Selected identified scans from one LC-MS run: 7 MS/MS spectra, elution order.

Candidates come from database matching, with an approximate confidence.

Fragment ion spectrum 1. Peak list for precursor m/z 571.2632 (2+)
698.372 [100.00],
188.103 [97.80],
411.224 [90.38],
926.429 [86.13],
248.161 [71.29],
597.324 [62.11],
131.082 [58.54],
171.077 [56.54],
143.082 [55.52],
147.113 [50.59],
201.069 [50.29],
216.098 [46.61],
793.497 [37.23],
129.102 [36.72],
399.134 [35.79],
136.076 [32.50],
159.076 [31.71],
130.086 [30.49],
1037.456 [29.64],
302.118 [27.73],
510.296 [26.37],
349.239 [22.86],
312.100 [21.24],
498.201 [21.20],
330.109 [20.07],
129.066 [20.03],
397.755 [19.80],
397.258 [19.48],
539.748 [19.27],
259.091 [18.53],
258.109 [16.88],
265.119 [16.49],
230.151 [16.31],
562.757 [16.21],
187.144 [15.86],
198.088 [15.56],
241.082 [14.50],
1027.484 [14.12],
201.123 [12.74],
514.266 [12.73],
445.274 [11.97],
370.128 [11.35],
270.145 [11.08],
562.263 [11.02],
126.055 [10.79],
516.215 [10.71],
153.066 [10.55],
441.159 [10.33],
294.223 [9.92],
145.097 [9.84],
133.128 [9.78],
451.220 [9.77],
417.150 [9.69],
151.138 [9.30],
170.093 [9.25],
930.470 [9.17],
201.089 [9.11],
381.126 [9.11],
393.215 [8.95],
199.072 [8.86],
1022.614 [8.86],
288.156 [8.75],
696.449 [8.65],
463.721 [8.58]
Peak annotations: 147.113 = y1 +K, 248.161 = y2 +T, 411.224 = y3 +Y, 510.296 = y4 +V, 597.324 = y5 +S, 698.372 = y6 +T, 926.429 = y7 +C[+125.0477], 463.721 = y7^2, 1027.484 = y8 +T, 216.098 = b2 +NT, 129.102 = y1-H2O, 130.086 = y1-NH3, 230.151 = y2-H2O, 393.215 = y3-H2O, 198.088 = b2-H2O, 199.072 = b2-NH3, 188.103 = a2, 562.263 = precursor-H2O^2, 562.757 = precursor-NH3^2, 265.119 = int(YT), 270.145 = int(TSV-H2O), 288.156 = int(TSV), 302.118 = int(TC[+125.0477]-CO), 312.100 = int(TC[+125.0477]-H2O), 330.109 = int(TC[+125.0477]), 451.220 = int(TSVY), 516.215 = int(C[+125.0477]TSV), 136.076 = immonium Y
Potential peptides: {"NTC[+125.0477]TSVYTK": "90%"}
Precursor neutral mass: 1140.512 Da

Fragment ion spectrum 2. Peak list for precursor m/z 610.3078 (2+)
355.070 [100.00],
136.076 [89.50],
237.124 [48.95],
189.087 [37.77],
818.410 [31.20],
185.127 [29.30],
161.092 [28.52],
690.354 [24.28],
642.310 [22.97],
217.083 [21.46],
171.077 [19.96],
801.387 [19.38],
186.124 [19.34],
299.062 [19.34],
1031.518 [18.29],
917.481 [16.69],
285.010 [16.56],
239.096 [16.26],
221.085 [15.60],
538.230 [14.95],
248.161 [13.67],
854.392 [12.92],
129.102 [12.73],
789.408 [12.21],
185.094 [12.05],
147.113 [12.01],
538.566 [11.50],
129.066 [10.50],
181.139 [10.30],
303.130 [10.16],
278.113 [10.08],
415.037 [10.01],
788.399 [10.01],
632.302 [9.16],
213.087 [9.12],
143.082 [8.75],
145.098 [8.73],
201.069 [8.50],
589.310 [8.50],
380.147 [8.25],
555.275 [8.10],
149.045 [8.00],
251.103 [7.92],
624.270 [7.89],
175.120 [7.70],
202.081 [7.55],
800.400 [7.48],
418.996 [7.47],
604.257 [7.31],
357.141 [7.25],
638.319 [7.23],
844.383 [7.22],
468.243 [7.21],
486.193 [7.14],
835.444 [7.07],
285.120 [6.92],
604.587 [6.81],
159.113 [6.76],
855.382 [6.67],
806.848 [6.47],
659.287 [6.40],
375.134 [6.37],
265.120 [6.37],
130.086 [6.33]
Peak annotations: 147.113 = y1 +K, 248.161 = y2 +T, 589.310 = y4 +C[+125.0477]L, 690.354 = y5 +T, 818.410 = y6 +Q, 917.481 = y7 +V, 1031.518 = y8 +N, 189.087 = b2 +TS, 303.130 = b3 +N, 129.102 = y1-H2O, 130.086 = y1-NH3, 800.400 = y6-H2O, 801.387 = y6-NH3, 171.077 = b2-H2O, 285.120 = b3-H2O, 161.092 = a2
Potential peptides: {"TSNVQTC[+125.0477]LTK": "90%"}
Precursor neutral mass: 1218.601 Da

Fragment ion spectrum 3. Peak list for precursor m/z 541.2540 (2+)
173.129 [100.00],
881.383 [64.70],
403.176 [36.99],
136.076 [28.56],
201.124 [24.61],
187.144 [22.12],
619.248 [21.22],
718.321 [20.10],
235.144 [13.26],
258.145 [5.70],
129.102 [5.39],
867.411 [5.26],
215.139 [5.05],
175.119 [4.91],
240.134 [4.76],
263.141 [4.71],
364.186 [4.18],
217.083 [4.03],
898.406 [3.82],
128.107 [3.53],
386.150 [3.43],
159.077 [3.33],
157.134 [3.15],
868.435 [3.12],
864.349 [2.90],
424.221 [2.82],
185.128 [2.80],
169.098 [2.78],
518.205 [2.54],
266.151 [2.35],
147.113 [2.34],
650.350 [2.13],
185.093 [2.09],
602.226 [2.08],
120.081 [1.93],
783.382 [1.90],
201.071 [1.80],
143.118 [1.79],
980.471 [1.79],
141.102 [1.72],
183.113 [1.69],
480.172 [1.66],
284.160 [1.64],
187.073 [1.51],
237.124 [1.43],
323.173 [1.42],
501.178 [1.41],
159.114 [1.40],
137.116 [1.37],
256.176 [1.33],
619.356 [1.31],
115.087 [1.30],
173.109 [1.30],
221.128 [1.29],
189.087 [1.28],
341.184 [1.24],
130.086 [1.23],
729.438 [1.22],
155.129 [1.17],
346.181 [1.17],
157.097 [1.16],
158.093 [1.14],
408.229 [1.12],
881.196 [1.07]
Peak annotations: 175.119 = y1 +R, 403.176 = y2 +C[+125.0477], 518.205 = y3 +D, 619.248 = y4 +T, 718.321 = y5 +V, 881.383 = y6 +Y, 201.124 = b2 +TV, 364.186 = b3 +Y, 158.093 = y1-NH3, 386.150 = y2-NH3, 501.178 = y3-NH3, 602.226 = y4-NH3, 864.349 = y6-NH3, 183.113 = b2-H2O, 346.181 = b3-H2O, 173.129 = a2, 189.087 = int(TD-CO), 217.083 = int(TD), 235.144 = int(VY-CO), 263.141 = int(VY), 136.076 = immonium Y
Potential peptides: {"TVYVTDC[+125.0477]R": "90%"}
Precursor neutral mass: 1080.493 Da

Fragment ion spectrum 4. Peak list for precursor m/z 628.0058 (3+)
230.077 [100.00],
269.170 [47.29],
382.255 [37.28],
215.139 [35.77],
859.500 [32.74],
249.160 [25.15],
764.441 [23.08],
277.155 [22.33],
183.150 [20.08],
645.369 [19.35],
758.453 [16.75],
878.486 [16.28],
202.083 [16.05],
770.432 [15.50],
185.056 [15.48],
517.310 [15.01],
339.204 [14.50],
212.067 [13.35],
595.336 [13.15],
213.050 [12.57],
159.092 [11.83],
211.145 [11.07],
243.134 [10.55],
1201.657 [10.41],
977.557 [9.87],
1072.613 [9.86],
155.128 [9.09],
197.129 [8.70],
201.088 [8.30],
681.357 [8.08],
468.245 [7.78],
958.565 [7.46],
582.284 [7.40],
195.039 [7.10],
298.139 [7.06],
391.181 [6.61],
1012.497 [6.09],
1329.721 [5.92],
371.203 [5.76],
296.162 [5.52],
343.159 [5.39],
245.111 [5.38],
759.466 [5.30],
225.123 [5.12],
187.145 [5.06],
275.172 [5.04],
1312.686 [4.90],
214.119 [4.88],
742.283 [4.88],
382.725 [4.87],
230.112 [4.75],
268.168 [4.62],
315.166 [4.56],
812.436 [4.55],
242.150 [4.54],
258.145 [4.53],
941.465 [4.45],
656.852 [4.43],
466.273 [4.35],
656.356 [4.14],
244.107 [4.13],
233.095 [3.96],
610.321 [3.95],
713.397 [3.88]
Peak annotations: 275.172 = y2 +QK, 517.310 = y3 +K(gg), 645.369 = y4 +Q, 758.453 = y5 +I, 859.500 = y6 +T, 958.565 = y7 +V, 1072.613 = y8 +N, 1201.657 = y9 +E, 1329.721 = y10 +Q, 770.432 = y12^2 +PL, 230.077 = b2 +DN, 343.159 = b3 +L, 681.357 = b6 +PLQ, 258.145 = y2-NH3, 1312.686 = y10-NH3, 656.356 = y10-H2O^2, 656.852 = y10-NH3^2, 212.067 = b2-H2O, 213.050 = b2-NH3, 202.083 = a2, 315.166 = a3, 183.150 = int(LP-CO), 187.145 = int(TI-CO), 197.129 = int(TI-H2O), 211.145 = int(LP), 214.119 = int(NV), 215.139 = int(TI), 242.150 = int(LQ), 339.204 = int(PLQ), 371.203 = int(QK(gg)), 468.245 = int(PLQE)
Potential peptides: {"DNLPLQENVTIQK(gg)QK": "98%"}
Bond coverage: 11 of 14 | Precursor neutral mass: 1880.996 Da

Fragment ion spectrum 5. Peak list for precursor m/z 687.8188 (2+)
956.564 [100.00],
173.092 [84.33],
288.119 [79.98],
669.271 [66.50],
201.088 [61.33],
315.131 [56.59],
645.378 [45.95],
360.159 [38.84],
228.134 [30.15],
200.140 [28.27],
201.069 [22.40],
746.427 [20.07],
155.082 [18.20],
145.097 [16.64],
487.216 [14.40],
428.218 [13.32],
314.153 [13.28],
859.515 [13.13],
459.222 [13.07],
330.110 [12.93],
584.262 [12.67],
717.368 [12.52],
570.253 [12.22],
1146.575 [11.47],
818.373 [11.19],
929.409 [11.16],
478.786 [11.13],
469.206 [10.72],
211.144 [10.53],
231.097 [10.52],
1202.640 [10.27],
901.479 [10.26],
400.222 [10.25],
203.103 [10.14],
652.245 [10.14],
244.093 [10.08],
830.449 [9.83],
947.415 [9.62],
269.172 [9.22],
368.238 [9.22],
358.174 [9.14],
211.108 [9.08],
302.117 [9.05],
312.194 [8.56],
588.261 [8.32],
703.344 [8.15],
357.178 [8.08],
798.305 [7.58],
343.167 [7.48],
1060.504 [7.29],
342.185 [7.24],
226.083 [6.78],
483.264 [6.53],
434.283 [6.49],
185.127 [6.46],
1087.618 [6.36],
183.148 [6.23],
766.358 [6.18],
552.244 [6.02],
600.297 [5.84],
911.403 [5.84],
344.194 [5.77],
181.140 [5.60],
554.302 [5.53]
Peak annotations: 360.159 = y2 +C[+125.0477]I, 703.344 = y4 +K[+114.0429]T, 818.373 = y5 +D, 947.415 = y6 +E, 1060.504 = y7 +L, 201.088 = b2 +AE, 315.131 = b3 +N, 428.218 = b4 +L, 929.409 = y6-H2O, 173.092 = a2, 400.222 = a4, 357.178 = int(ENL), 459.222 = int(DK[+114.0429]T), 469.206 = int(EDK[+114.0429]-H2O), 487.216 = int(EDK[+114.0429]), 588.261 = int(EDK[+114.0429]T), 600.297 = int(LEDK[+114.0429])
Potential peptides: {"AENLEDK[+114.0429]TC[+125.0477]I": "90%"}
Precursor neutral mass: 1373.623 Da

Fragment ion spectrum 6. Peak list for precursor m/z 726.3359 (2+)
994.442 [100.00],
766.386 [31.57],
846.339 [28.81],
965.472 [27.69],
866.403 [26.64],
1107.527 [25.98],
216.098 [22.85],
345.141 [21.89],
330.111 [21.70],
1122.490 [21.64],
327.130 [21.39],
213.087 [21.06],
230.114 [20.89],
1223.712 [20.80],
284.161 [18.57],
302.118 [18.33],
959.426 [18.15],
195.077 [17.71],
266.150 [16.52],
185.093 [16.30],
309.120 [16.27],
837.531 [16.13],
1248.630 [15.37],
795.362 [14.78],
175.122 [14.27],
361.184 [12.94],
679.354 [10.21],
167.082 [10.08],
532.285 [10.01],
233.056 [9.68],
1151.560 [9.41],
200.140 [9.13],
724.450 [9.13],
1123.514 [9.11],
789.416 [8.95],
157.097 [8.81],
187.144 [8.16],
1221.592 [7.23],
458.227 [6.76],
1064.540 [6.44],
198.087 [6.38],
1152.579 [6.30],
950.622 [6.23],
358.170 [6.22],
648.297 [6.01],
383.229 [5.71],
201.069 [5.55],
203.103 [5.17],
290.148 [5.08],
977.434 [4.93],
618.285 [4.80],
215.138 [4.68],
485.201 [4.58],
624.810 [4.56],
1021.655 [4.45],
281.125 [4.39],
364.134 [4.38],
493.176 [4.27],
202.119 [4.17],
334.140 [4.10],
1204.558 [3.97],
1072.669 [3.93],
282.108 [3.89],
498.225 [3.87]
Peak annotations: 175.122 = y1 +R, 290.148 = y2 +D, 532.285 = y3 +K[+114.0429], 679.354 = y4 +F, 766.386 = y5 +S, 994.442 = y6 +C[+125.0477], 1107.527 = y7 +I, 345.141 = b3 +[+42.0106]-STN, 458.227 = b4 +I, 213.087 = b2-H2O, 327.130 = b3-H2O, 203.103 = a2
Potential peptides: {"[+42.0106]-STNIC[+125.0477]SFK[+114.0429]DR": "90%"}
Precursor neutral mass: 1450.657 Da
Likely interfering peptide: TTPSVVAFTADGER, charge 2, m/z 725.86; its peaks: 361.184 = y3, 648.297 = y6, 795.362 = y7, 866.403 = y8, 965.472 = y9, 1064.540 = y10, 1248.630 = y12

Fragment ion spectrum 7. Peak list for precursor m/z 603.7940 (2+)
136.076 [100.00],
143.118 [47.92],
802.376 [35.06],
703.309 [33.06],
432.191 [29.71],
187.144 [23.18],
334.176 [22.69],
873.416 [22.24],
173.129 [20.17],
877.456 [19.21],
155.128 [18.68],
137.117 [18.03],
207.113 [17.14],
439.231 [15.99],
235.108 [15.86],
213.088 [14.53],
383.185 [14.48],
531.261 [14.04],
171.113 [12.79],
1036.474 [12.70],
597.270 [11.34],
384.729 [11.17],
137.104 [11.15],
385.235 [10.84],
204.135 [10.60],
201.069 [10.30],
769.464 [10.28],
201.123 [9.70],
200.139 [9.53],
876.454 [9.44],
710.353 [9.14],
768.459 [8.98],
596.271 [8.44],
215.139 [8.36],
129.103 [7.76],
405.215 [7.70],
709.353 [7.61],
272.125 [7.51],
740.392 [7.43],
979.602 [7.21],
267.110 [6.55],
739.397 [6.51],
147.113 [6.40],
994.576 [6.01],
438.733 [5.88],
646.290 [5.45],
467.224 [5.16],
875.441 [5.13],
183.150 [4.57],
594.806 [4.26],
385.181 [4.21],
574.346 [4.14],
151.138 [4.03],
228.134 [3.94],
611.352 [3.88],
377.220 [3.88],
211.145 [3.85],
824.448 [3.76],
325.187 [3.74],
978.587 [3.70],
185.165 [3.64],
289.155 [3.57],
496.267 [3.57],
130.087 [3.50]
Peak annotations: 147.113 = y1 +K, 204.135 = y2 +G, 432.191 = y3 +C[+125.0477], 531.261 = y4 +V, 646.290 = y5 +D, 703.309 = y6 +G, 802.376 = y7 +V, 873.416 = y8 +A, 1036.474 = y9 +Y, 171.113 = b2 +GI, 334.176 = b3 +Y, 405.215 = b4 +A, 129.103 = y1-H2O, 130.087 = y1-NH3, 143.118 = a2, 377.220 = a4, 207.113 = int(YA-CO), 228.134 = int(AVG), 235.108 = int(YA), 272.125 = int(VGD), 136.076 = immonium Y
Potential peptides: {"GIYAVGDVC[+125.0477]GK": "90%"}
Precursor neutral mass: 1205.573 Da

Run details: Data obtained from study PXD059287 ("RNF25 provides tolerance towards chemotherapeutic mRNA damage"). Organism(s): Homo sapiens. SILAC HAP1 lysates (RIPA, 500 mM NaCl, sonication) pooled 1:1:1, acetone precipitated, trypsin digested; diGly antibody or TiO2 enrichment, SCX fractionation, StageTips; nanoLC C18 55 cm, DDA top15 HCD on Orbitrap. Digestion enzyme: trypsin. The peptide ions were fragmented by HCD; the mass spectrometer was Q Exactive Plus.